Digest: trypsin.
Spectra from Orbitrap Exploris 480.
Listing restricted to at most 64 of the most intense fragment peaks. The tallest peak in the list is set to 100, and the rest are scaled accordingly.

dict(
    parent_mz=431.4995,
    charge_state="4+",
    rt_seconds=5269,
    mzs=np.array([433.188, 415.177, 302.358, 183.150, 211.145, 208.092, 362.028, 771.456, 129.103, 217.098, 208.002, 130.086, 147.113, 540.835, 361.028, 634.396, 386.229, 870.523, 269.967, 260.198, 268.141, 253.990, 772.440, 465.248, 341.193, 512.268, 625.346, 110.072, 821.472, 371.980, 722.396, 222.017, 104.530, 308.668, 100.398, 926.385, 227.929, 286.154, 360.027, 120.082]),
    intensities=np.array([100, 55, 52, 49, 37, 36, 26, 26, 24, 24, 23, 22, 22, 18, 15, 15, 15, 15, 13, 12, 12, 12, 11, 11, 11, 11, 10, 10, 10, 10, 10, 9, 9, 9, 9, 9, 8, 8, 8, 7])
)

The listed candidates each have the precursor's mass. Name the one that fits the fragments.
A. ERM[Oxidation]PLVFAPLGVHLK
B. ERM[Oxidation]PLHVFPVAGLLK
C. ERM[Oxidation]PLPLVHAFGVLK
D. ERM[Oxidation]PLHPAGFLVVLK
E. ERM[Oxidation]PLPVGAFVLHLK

Candidate C: ERM[Oxidation]PLPLVHAFGVLK.

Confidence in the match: 99%
Identified fragments:
mz,ion
433.188,b(3)+
415.177,b(3)-H2O+
183.150,internal PL-CO
211.145,internal PL
208.092,b(3)-H2O++
771.456,y(7)+
129.103,y(1)-H2O+
217.098,b(3)++
130.086,y(1)-NH3+
147.113,y(1)+
540.835,y(10)++
634.396,y(6)+
386.229,y(7)++
870.523,y(8)+
260.198,y(2)+
268.141,b(2)-H2O+
110.072,immonium H
286.154,b(2)+
120.082,immonium F